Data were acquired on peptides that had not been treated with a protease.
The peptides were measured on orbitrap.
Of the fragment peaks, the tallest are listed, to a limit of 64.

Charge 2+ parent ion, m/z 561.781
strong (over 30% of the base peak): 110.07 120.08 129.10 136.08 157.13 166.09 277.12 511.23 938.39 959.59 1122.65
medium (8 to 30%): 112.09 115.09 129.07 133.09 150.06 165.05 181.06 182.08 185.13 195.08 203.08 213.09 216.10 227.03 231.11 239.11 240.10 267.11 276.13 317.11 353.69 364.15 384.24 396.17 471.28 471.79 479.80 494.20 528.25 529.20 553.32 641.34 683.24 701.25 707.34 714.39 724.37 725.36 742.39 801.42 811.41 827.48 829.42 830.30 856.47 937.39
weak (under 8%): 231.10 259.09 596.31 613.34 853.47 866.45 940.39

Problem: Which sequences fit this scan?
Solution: QQRDLTSQF, confident, 99%

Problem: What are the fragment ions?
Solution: imm. R-NH3 at 112.09; imm. F at 120.08; y1 at 166.09; b2-H2O at 239.11; b2-NH3 at 240.10; y2-H2O at 276.13; y2-NH3 at 277.12; y3-NH3 at 364.15; b4-NH3 at 511.23; b4 at 528.25; a5 at 613.34; b5 at 641.34; a6 at 714.39; b6-H2O at 724.37; b6-NH3 at 725.36; b6 at 742.39; a7 at 801.42; b7-H2O at 811.41; b7 at 829.42; y7 at 866.45

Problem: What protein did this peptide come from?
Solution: Protein Niban 1 (NIBAN1, Q9BZQ8), residues 50 to 58.

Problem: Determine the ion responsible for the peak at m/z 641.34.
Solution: The peak at m/z 641.34 is assigned to b5, which represents the first 5 residues (QQRDL), charge 1+.

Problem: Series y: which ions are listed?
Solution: y1 and y7.